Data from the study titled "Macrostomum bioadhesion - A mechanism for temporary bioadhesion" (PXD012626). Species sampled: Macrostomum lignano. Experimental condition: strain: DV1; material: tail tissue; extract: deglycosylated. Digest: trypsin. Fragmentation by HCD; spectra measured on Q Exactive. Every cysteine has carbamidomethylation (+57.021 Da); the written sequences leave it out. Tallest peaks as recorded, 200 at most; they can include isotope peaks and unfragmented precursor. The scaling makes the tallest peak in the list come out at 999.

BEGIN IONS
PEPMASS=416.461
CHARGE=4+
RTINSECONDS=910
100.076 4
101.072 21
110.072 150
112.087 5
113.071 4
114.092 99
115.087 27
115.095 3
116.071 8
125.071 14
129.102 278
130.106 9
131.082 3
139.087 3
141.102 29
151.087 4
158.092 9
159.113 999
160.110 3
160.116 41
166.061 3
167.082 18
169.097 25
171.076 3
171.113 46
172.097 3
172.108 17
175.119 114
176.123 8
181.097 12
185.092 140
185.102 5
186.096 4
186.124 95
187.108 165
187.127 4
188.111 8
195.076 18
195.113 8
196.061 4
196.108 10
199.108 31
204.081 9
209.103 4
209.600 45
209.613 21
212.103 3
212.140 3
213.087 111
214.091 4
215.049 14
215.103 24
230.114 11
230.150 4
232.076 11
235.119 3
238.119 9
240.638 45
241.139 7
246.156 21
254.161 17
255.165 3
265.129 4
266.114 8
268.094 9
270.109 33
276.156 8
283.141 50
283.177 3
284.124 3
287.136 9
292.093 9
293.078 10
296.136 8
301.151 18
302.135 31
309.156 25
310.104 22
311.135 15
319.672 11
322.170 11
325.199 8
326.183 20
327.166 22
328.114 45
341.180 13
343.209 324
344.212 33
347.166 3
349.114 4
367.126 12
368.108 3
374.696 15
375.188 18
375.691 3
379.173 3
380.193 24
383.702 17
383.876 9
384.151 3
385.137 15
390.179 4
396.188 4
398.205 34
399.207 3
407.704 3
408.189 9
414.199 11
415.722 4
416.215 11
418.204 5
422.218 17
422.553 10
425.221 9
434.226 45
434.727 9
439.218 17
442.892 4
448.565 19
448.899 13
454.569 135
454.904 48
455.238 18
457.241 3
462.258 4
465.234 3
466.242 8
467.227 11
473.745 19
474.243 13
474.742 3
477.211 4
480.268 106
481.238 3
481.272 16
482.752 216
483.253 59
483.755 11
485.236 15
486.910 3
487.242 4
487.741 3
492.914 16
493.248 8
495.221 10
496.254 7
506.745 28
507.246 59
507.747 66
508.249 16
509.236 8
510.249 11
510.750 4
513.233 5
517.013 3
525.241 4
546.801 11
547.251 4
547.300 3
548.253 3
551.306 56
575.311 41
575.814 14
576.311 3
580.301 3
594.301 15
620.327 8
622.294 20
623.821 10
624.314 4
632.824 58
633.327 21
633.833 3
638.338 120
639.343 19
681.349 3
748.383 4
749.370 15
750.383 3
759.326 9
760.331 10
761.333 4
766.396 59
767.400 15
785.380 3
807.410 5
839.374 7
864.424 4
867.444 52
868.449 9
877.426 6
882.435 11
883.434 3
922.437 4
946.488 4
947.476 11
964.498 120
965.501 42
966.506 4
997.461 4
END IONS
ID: SVDPDGKPTQSAHPAR
Match probability: 99%
Other candidates: -
Share of listed intensity explained: 77% | Bond coverage: 14 of 15 | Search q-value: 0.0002 | Order taken from the database: S1-V2
Labelled peaks:
imm(Q)	101.072
imm(H)	110.072
imm(R-NH3)	112.087
y1-NH3	158.092
a2	159.113
a2 isotope	160.116
b2-H2O	169.097
internal PT-CO	171.113
y3++	172.108
y1	175.119
y1 isotope	176.123
internal PT-H2O	181.097
internal DP-CO	185.092
internal DP-CO isotope	186.096
internal GK	186.124
b2	187.108
internal GK isotope	187.127
b2 isotope	188.111
internal PT	199.108
internal AH	209.103
internal TQ-H2O	212.103
internal DP	213.087
internal DP isotope	214.091
internal VD	215.103
internal TQ	230.114
internal HP	235.119
y4++	240.638
y4++ isotope	241.139
y2	246.156
internal PDG	270.109
y5++	276.156
internal GKP	283.177
b3-H2O	284.124
internal QSA	287.136
internal SAH	296.136
internal DGK	301.151
b3	302.135
internal PTQ-H2O	309.156
y6++	319.672
y9+++	322.170
y3-H2O	325.199
y3-NH3	326.183
internal PTQ	327.166
internal DPD	328.114
y13++++	341.180
y3	343.209
y3 isotope	344.212
y7-H2O++	374.696
y7-NH3++	375.188
y7-NH3++ isotope	375.691
y7++	383.702
y11+++	383.876
internal DPDG	385.137
b8-NH3++	390.179
internal PDGK	398.205
internal PDGK isotope	399.207
internal PTQS	414.199
y12+++	422.218
y12+++ isotope	422.553
y8-H2O++	425.221
y8++	434.226
y8++ isotope	434.727
y13+++	454.569
y13+++ isotope	454.904
y13+++ 2nd isotope	455.238
y4-H2O	462.258
y9-H2O++	473.745
y9-H2O++ isotope	474.243
y9-H2O++ 2nd isotope	474.742
y4	480.268
y4 isotope	481.272
y9++	482.752
y9++ isotope	483.253
y9++ 2nd isotope	483.755
internal PTQSA	485.236
y14+++	492.914
y14+++ isotope	493.248
y10++	546.801
y10++ isotope	547.300
y5	551.306
y11++	575.311
y11++ isotope	575.814
y11++ 2nd isotope	576.311
y6-H2O	620.327
internal PTQSAH	622.294
y12-H2O++	623.821
y12-NH3++	624.314
y12++	632.824
y12++ isotope	633.327
y12++ 2nd isotope	633.833
y6	638.338
y6 isotope	639.343
y13++	681.349
y7-H2O	748.383
y7-NH3	749.370
y7	766.396
y7 isotope	767.400
y8	867.444
y8 isotope	868.449
y9-H2O	946.488
y9-NH3	947.476
y9	964.498
y9 isotope	965.501
y9 2nd isotope	966.506
Probably mixed in: ACPRPDEAGDR/3 at m/z 415.19, with b2 232.076, y3 347.166, y4 418.204, y5 547.251, y7 759.326